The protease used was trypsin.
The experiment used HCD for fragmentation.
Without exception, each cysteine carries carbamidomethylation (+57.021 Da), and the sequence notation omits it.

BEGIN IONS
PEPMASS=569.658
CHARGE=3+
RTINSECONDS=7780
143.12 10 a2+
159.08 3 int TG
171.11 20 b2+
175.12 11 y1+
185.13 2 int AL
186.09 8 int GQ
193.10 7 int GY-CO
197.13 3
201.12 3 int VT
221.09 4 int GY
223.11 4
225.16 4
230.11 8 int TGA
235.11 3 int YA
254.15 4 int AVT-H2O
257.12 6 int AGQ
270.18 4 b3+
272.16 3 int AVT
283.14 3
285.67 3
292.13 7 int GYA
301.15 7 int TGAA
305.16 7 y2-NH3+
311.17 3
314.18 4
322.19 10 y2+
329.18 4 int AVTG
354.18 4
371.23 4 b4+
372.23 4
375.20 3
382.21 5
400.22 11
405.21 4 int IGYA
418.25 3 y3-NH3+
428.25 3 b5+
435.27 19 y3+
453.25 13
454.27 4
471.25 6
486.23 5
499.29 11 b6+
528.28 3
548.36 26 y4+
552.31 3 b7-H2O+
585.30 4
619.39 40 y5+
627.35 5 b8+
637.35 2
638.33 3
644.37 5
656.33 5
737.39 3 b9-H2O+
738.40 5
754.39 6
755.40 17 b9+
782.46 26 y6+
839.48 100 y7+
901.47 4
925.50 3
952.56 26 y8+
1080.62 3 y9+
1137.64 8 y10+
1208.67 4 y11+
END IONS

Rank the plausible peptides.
{"VAVTGAAGQIGYALLFR": "near certain, 99%"}

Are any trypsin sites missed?
No site was missed.

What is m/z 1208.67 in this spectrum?
What appears at m/z 1208.67 is y11+, namely the last 11 residues (AGQIGYALLFR), charge 1+.